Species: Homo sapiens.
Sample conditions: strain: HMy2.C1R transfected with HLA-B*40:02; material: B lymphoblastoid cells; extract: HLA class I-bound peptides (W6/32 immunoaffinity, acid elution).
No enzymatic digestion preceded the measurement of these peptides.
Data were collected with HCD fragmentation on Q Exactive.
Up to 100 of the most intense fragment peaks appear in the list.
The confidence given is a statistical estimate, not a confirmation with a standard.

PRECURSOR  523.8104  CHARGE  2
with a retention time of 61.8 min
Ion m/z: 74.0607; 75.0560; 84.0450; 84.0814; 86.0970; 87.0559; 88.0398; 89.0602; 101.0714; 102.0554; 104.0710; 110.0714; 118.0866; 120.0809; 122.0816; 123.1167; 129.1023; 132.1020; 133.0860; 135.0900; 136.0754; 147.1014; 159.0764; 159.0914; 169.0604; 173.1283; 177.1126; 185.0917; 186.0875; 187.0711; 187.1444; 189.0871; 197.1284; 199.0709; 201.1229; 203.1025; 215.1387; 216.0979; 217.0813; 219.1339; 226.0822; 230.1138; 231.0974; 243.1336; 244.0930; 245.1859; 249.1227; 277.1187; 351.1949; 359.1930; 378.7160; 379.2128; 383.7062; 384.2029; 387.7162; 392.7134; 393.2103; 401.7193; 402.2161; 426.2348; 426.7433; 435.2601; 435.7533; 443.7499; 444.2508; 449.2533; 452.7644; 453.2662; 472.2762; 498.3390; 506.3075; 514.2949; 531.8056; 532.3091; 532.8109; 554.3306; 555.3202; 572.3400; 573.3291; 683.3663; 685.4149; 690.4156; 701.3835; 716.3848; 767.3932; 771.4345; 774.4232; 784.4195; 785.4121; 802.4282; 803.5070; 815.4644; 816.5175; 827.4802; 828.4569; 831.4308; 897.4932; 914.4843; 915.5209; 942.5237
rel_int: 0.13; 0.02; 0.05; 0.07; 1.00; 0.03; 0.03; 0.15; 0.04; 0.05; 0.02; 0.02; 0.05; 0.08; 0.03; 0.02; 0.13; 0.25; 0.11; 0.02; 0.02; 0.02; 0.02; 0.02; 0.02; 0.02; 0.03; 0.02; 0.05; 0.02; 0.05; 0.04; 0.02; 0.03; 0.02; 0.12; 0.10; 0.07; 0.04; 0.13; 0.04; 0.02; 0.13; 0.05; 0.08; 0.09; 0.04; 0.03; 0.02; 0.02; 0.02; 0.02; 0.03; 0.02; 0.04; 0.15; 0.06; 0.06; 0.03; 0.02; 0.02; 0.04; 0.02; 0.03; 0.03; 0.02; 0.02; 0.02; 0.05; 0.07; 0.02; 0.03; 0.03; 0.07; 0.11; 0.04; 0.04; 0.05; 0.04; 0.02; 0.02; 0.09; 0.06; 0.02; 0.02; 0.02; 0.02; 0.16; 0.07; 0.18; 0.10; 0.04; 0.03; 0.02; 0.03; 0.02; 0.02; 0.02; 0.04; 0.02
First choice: TEKITQTLL (prob. 99%)
Modified residues: none
Molecular formula: C46H83N11O16
Share of listed intensity explained: 51%
From protein: Transmembrane protein 161B (TMEM161B, Q8NDZ6)
Organism: Homo sapiens
Neutral mass: 1045.606 Da
Peak annotations: a1 = 74.0607, imm E-H2O = 84.0450, imm K-NH3 = 84.0814, imm L/I = 86.0970, imm Q = 101.0714, imm E = 102.0554, y1 = 132.1020, int. IT-CO = 187.1444, int. IT-H2O = 197.1284, a2 = 203.1025, int. IT = 215.1387, int. TQ = 230.1138, b2 = 231.0974, y2 = 245.1859, b6++ = 351.1949, b3 = 359.1930, b7-H2O++ = 392.7134, b7-NH3++ = 393.2103, b7++ = 401.7193, b8-H2O++ = 449.2533, b4 = 472.2762, b5 = 573.3291, b6-H2O = 683.3663, b6 = 701.3835, b7-H2O = 784.4195, b7 = 802.4282, y7 = 816.5175, b8 = 915.5209